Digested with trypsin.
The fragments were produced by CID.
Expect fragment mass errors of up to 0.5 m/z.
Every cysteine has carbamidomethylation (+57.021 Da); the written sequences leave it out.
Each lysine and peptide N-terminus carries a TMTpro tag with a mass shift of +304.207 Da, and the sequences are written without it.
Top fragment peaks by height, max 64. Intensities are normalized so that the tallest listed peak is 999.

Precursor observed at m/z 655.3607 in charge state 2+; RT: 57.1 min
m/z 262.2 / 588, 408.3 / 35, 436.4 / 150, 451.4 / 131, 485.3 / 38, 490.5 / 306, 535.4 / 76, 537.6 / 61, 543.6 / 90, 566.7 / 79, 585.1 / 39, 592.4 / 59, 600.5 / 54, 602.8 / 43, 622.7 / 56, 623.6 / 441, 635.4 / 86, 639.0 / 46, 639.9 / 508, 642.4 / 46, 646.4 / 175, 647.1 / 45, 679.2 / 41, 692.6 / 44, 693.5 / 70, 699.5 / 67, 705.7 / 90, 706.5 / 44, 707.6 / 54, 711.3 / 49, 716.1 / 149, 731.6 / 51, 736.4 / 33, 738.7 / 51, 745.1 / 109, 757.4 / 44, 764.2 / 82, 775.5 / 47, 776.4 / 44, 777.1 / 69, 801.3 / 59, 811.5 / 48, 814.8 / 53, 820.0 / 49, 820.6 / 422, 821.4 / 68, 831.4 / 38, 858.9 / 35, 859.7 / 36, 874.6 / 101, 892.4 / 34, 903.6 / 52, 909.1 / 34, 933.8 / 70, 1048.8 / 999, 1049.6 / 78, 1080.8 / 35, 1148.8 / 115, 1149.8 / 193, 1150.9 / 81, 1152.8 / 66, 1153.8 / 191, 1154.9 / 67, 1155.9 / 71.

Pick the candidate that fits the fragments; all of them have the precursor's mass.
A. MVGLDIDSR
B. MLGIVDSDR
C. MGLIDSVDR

MVGLDIDSR, labeled A.

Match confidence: 0.99
What each peak is: 1048.8 -> b7; 262.2 -> y2; 820.6 -> b5; 490.5 -> y4; 646.4 -> precursor-18^2+; 436.4 -> b1; 874.6 -> y8; 705.7 -> b4; 1049.6 -> b7 iso1; 535.4 -> b2; 592.4 -> b3; 775.5 -> y7; 757.4 -> y7-18; 408.3 -> a1